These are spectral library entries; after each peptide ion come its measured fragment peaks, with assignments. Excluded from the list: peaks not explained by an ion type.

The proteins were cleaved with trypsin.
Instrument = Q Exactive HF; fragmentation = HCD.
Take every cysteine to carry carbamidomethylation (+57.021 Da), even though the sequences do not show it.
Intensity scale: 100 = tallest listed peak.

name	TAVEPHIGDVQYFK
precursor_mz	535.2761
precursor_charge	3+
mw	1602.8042
# peak_mz	rel. int. (%)	label
120.081	30	Imm-F
129.102	18	y1-18
130.086	8	y1-17
136.076	25	Imm-Y
143.118	10	AV-28 internal
145.097	100	a2
147.113	16	y1
155.082	3	b2-18
171.113	6	AV internal
173.092	36	b2
200.140	2	VQ-28 internal
201.124	7	VE-28 internal
207.124	5	PH-28 internal
223.155	4	HI-28 internal
228.134	2	VQ internal
229.117	5	VE internal
235.119	27	PH internal
251.152	3	HI internal
272.161	2	b3
294.182	11	y2
348.203	3	PHI internal
457.244	4	y3
463.228	3	VEPH internal
585.308	2	y4
684.375	3	y5
748.391	3	b7
856.419	11	y7
969.509	8	y8
1106.577	2	y9
1203.618	2	y10
Conf.: near certain, 99%

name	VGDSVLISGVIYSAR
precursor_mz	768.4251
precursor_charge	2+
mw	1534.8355
# peak_mz	rel. int. (%)	label
129.102	11	a2
136.076	42	Imm-Y
157.097	17	b2
158.091	6	y1-17
175.119	32	y1
185.165	21	VL-28 internal
187.108	9	SV internal
199.180	9	LI-28 internal
213.160	29	VL internal
227.175	6	LI internal
242.077	6	GDS-18 internal
246.157	7	y2
260.087	8	GDS internal
272.125	17	b3
282.182	9	SVL-18 internal
300.192	10	SVL internal
326.243	12	VLI internal
331.161	6	a4
333.189	6	y3
341.146	34	b4-18
359.157	24	b4
430.231	12	a5
440.214	12	b5-18
458.225	10	b5
496.253	9	y4
543.315	5	a6
571.309	7	b6
609.337	11	y5
708.401	7	y6
765.427	36	y7
852.458	100	y8
965.541	68	y9
1078.625	75	y10
1177.701	9	y11
Conf.: near certain, 99%

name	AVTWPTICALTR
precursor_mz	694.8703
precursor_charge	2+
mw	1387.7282
# peak_mz	rel. int. (%)	label
143.118	26	a2
159.092	75	Imm-W
171.113	25	b2
175.119	24	y1
254.150	10	b3-18
440.231	7	b4-18
620.319	9	y5
733.407	7	y6
834.452	11	y7
931.504	100	y8
1117.585	8	y9
1218.631	8	y10
Conf.: near certain, 99%

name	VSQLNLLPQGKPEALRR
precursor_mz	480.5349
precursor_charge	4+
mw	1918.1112
# peak_mz	rel. int. (%)	label
159.113	16	a2
175.119	37	y1
187.108	10	b2
297.156	9	b3-18
341.219	15	LNL internal
384.560	7	y10^3
411.237	6	PQGK internal
463.782	11	y8^2
527.811	9	y9^2
542.293	8	b5
567.327	8	y10-18^2
567.826	10	y10-17^2
576.337	100	y10^2
632.878	16	y11^2
638.357	6	b6-17
655.378	9	b6
689.422	9	y12^2
724.412	10	y6-17
741.438	16	y6
746.443	16	y13^2
802.986	10	y14^2
Conf.: near certain, 99%

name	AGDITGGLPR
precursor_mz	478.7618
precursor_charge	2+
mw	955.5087
# peak_mz	rel. int. (%)	label
129.066	28	b2
158.093	4	y1-17
159.075	2	TG internal
173.055	2	GD internal
175.119	13	y1
187.144	5	IT-28 internal
197.129	5	IT-18 internal
201.123	32	DI-28 internal
215.139	5	IT internal
216.098	5	a3
229.117	4	DI internal
244.093	83	b3
255.145	33	y2-17
272.172	15	y2
286.141	2	GDI internal
329.182	17	a4
357.177	3	b4
442.278	11	y4
499.299	58	y5
582.336	2	y6-18
600.347	100	y6
713.429	12	y7
828.463	5	y8
885.480	4	y9
Conf.: near certain, 99%

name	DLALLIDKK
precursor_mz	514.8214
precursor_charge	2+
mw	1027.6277
# peak_mz	rel. int. (%)	label
129.102	100	y1-18
130.086	14	y1-17
147.113	24	y1
201.123	74	a2
229.118	27	b2
275.207	10	y2
300.156	14	b3
503.316	6	y4
616.400	8	y5
729.484	8	y6
800.522	10	y7
Conf.: near certain, 99%